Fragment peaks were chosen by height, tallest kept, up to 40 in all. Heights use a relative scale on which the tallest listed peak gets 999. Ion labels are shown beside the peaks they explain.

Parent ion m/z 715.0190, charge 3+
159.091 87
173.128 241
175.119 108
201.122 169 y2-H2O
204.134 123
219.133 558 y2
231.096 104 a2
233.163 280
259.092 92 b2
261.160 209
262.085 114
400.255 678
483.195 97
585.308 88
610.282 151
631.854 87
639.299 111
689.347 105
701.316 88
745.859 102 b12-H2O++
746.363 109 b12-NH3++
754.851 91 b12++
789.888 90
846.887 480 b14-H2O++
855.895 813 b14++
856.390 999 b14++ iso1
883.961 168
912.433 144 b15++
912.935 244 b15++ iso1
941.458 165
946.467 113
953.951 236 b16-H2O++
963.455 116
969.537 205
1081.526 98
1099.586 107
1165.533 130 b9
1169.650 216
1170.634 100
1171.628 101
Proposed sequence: EELEEEHRIELTSDLTSL
Assignment confidence: 0.90
Runners-up: none found
Elemental formula: C90H147N23O37; Error: +1.1 ppm; Explained intensity: 51%; Source protein: Matrix-remodelling associated 7 (Mxra7, Q9D1T2); Organism: Mus musculus; Observed mass: 2142.035 Da

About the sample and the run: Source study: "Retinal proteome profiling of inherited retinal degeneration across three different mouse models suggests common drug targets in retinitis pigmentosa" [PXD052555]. Organism(s): Mus musculus. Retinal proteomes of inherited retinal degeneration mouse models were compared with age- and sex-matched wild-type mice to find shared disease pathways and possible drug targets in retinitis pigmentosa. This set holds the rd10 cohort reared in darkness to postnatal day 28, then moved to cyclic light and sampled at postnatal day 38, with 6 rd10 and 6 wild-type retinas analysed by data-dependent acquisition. Experimental condition: material: retina; genotype: Pde6b rd10 homozygous; health: retinitis pigmentosa model; time: postnatal day 38; setting: dark rearing to postnatal day 28, then cyclic light rearing for 9 days; sex: female. Digested with trypsin. Mass spectrometer: Q Exactive. Fragmentation method: HCD.